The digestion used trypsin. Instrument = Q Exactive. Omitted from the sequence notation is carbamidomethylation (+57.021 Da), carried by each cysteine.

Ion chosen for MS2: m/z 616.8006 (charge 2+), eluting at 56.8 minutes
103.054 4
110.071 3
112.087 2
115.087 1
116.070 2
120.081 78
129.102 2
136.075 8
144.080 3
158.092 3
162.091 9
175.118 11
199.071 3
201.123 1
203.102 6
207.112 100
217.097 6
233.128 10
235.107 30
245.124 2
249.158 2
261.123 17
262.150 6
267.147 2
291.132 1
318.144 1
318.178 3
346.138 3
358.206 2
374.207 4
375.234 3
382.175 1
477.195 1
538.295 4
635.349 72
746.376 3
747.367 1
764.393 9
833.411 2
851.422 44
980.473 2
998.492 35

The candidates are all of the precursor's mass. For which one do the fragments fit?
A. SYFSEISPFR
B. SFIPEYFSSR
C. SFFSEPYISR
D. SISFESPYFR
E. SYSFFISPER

Candidate C.

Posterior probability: 0.99
Matched peaks:
y1	175.118
y2	262.150
y3	375.234
y4	538.295
y5	635.349
y5++	318.178
y6	764.393
y7	851.422
y8	998.492
b2	235.107
b3	382.175
y1-NH3	158.092
y2-NH3	245.124
y3-NH3	358.206
y6-H2O	746.376
y6-NH3	747.367
y7-H2O	833.411
y8-H2O	980.473
b2-H2O	217.097
a2	207.112
internal-IS	201.123
internal-PY-CO	233.128
internal-PY	261.123
internal-PYI	374.207
internal-SEPY	477.195
imm. R-NH3	112.087
imm. F	120.081
imm. Y	136.075